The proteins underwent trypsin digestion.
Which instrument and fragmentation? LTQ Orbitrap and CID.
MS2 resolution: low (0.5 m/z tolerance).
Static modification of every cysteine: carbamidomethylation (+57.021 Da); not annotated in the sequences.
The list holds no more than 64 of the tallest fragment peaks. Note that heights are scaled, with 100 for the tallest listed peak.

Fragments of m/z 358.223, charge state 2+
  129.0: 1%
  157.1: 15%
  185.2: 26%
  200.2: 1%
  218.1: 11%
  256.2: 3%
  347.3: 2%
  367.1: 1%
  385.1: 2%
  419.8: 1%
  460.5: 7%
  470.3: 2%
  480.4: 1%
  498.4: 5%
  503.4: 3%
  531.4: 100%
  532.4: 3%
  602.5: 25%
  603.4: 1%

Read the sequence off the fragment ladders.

With a charge of 2+, the precursor at m/z 358.223 amounts to 714.431 Da as a neutral molecule.

Beginning at water plus a proton (19.018), read the y ions from the C-terminus:
y2 218.1: +199.1 = perhaps A + K/Q (order unknown)
y3 347.3: +129.2 = E
y4 460.5: +113.2 = L/I
y5 531.4: +70.9 = A
y6 602.5: +71.1 = A
Intact peptide (MH+) less the final y ion: 112.9 = L/I

b ions: N-terminus first, starting mass one proton (1.007):
b2 185.2: +184.2 = perhaps A + L/I, or P + S (order unknown)
b3 256.2: +71.0 = A
b5 498.4: +242.2 = perhaps E + L/I, or K/Q + N (order unknown)
Spacing between the final b ion and MH+ minus water: 199.0 = perhaps A + K/Q (order unknown)

From these steps alone: LAALE[gap 199.1]. Leu and Ile weigh the same, so both are written L.

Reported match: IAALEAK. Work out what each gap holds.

- AK: calculated 199.132, observed 199.1
Calculated mass 714.428 Da; observed 714.431 Da.

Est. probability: 98%
Annotation: 531.4 = y5, 185.2 = b2, 602.5 = y6, 157.1 = a2, 218.1 = y2, 460.5 = y4, 498.4 = b5, 256.2 = b3, 532.4 = y5 isotope, 347.3 = y3, 603.4 = y6 isotope